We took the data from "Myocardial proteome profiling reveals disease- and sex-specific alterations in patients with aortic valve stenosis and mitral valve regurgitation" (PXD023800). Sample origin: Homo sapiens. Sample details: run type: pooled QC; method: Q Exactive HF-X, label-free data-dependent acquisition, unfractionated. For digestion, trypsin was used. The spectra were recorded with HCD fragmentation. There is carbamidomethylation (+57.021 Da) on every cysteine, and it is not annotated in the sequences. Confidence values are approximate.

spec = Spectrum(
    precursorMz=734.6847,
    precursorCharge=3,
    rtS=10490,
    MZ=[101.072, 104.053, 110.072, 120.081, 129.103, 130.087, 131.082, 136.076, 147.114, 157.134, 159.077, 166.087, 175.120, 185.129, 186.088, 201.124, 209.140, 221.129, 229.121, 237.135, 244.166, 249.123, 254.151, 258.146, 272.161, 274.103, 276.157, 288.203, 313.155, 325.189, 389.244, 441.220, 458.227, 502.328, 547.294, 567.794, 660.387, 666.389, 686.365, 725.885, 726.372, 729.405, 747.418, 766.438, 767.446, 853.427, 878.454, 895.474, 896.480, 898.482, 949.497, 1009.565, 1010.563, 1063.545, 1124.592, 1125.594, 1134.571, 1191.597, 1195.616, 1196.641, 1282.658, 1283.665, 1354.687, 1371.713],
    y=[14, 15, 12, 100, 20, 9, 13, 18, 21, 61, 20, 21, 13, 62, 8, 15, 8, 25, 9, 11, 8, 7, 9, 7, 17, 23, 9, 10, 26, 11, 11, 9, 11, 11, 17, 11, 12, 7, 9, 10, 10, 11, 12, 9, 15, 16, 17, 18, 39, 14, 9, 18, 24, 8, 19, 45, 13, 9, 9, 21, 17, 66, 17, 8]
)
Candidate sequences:
* HVGPGVLSMANAGPNTNGSQFF (prob. 99%)
Modified residues: none
Monoisotopic mass: 2201.0324 Da
Intensity explained: 30%
Observed mass: 2201.032 Da
Ion assignments: y1 +F = 166.09 | y2 +F = 313.16 | y3 +Q = 441.22 | b2 +HV = 237.14 | b6 = 547.29 | b7 +L = 660.39 | b8 +S = 747.42 | b9 +M = 878.45 | b10 +A = 949.50 | b11 +N = 1063.55 | b12 +A = 1134.57 | b12++ = 567.79 | b13 +G = 1191.60 | b8-H2O = 729.41 | a2 = 209.14 | internal-VGP = 254.15 | immonium Q = 101.07 | immonium M = 104.05 | immonium H = 110.07 | immonium F = 120.08